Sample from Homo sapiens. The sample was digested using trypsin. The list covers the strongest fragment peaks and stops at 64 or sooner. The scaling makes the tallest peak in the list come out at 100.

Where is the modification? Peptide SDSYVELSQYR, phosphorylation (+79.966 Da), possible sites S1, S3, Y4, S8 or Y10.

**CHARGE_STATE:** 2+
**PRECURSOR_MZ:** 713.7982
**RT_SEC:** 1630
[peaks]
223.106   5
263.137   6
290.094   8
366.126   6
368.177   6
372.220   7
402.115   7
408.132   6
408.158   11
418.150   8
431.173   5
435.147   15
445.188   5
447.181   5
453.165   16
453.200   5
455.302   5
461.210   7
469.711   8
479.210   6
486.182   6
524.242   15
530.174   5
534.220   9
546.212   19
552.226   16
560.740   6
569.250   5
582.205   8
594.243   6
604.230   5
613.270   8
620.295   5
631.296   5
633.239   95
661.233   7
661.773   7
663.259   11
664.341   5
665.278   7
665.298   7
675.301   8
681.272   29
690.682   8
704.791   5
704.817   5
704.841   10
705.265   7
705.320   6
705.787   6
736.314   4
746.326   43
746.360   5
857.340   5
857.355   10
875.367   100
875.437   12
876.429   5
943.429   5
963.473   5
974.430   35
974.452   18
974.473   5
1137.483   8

It is on Y10, making the peptide SDSYVELSQY[+79.9663]R. The observation of y2+ at 418.150 and y3+ at 546.212 is consistent with Y10 and inconsistent with S8. The modification must be on Y10, not on Y4, to fit y4+ at 633.239, y5+ at 746.326 and y6+ at 875.367. y4+ at 633.239, y5+ at 746.326 and y6+ at 875.367 will fit Y10 but will not fit S3.

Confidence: firm
Fragment annotation:
263.137: int YV
290.094: b3+
366.126: int DSY
418.150: y2+
435.147: b4-H2O+
453.165: b4+
479.210: y7-NH3++
534.220: b5-H2O+
546.212: y3+
552.226: b5+
560.740: y8-NH3++
569.250: y8++
633.239: y4+
661.773: y10-NH3++
663.259: b6-H2O+
681.272: b6+
704.791: parent-H2O++
746.326: y5+
857.355: y6-H2O+
875.367: y6+
974.430: y7+
1137.483: y8+